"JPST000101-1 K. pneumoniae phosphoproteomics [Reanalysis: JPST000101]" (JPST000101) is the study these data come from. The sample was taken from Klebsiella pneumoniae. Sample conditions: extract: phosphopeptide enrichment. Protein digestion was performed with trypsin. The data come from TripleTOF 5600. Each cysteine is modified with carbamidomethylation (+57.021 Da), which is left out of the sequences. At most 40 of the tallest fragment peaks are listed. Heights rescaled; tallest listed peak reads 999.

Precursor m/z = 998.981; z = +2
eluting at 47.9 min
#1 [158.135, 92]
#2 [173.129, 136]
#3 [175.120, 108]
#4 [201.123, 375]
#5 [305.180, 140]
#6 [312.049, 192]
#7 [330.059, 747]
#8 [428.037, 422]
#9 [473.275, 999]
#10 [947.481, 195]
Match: TVISSSNETMPVYDPATGK
Chance of being right: 0.60
Alternatives: none
Fragment matches:
173.129 → a2
201.123 → b2
305.180 → y3
473.275 → y5
947.481 → y9